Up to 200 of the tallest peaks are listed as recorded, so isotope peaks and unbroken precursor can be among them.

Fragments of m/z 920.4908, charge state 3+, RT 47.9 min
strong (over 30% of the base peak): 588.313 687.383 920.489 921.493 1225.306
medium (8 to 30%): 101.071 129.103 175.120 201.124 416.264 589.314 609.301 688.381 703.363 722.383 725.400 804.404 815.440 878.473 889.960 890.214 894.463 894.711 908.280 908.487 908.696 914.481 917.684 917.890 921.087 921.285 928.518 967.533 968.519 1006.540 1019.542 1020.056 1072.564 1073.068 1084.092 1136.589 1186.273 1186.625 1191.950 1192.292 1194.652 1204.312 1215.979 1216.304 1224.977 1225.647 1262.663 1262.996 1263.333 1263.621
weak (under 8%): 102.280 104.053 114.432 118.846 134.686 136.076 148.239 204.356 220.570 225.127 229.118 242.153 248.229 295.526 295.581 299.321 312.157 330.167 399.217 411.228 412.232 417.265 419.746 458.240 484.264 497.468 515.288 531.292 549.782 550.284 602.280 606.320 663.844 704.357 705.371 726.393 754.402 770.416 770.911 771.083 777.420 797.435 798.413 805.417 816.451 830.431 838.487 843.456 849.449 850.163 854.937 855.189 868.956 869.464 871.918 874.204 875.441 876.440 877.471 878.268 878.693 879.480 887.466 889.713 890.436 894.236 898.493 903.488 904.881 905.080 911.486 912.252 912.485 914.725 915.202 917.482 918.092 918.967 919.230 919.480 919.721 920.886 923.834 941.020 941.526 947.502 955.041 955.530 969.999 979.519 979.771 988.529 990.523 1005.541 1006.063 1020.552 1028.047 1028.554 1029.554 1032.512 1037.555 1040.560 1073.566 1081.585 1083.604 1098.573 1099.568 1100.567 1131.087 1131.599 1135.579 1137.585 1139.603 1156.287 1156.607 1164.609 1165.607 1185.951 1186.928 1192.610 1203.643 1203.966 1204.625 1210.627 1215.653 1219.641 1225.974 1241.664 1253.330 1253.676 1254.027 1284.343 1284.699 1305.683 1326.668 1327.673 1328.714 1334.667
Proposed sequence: RSVDPAVLEMLDVAKENGIITAFDR
Assignment confidence: 0.90
Elemental formula: C120H199N33O39S | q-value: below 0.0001 | Neutral mass: 2758.451 Da | Order not fixed by the main ion series: R1-D4, P5-V7, V13-K15, N17-I19, T21-D24
Peaks accounted for: 920.489 parent^3, 1019.542 b19^2, 967.533 b9, 725.400 b7, 609.301 y5, 914.481 parent-H2O^3, 722.383 y6, 1136.589 y10 M+1, 1006.540 y9, 175.120 y1, 1326.668 b12, 411.228 b8-NH3^2, 1135.579 y10, 484.264 b9^2, 458.240 b4, 838.487 b8, 1098.573 b10, 988.529 y9-H2O, 104.053 Imm-M, 1327.673 b12 M+1, 549.782 b10^2, 877.471 b16^2, 1100.567 b10 M+2, 419.746 b8^2, 1099.568 b10 M+1, 1137.585 y10 M+2, 869.464 b16-NH3^2 M+1, 606.320 b11^2, 663.844 b12^2, 705.371 y6-NH3, 868.956 b16-NH3^2, 550.284 b10^2 M+1
Likely interfering peptide: DLTVVVEDQETQKLMKEKFDLVVLATGMAPATR, charge 4, m/z 919.75; its peaks: 229.118 b2, 330.167 b3, 703.363 y7, 804.404 y8, 875.441 y9

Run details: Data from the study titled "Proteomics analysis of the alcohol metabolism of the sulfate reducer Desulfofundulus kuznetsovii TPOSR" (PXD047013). Derived from Desulfofundulus sp. TPOSR. The digesting enzyme was trypsin. The spectra come from Orbitrap Exploris 480, and fragmentation was by HCD.